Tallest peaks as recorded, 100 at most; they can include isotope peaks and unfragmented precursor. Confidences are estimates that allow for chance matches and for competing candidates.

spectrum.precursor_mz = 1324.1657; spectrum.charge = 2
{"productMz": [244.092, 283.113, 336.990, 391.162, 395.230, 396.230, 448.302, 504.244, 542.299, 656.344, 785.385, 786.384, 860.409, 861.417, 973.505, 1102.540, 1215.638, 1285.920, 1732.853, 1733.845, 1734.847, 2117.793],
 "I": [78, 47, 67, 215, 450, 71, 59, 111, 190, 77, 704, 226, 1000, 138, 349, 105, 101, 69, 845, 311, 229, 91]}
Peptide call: LNAIFNEIPADYAIELPSTNAENK
Chance of being right: 0.60
Other candidates: another sequence or form 0.40
Observed mass: 2646.317 Da
Assigned peaks:
391.162: internal FNE
395.230: b4-NH3
396.230: b4-NH3 M+1
542.299: b5-NH3
656.344: b6-NH3
785.385: b7-NH3
786.384: b7-NH3 M+1
860.409: y8
861.417: y8 M+1
973.505: y9
1102.540: y10
1215.638: y11
1732.853: y16
1733.845: y16 M+1
1734.847: y16 M+2

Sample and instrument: Recorded for this sample: organism: Helicobacter pylori. Digestion enzyme: trypsin.